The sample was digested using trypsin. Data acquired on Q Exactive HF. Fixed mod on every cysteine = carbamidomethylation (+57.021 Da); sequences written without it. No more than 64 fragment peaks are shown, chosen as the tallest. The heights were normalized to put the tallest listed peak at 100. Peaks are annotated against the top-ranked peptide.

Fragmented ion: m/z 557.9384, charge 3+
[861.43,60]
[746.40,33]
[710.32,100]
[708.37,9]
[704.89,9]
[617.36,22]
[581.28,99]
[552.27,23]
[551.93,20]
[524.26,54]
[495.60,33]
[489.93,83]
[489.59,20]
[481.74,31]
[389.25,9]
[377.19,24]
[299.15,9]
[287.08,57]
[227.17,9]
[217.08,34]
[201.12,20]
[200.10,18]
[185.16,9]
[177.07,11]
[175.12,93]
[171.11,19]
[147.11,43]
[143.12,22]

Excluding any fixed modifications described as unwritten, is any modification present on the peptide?
No reportable modification.

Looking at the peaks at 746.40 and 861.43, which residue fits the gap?
Here the gap is 115.03, a match for aspartate (D) with its residue mass of 115.03.

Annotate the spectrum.
147.11  y1
217.08  internal TD
377.19  b3
389.25  y3
481.74  y8^2
524.26  b4
551.93  precursor-H2O^3
552.27  precursor-H2O^3 iso1
581.28  b5
617.36  y5
710.32  b6
746.40  y6
861.43  y7

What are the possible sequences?
- RGYFGETDEDINKK	confident, 99%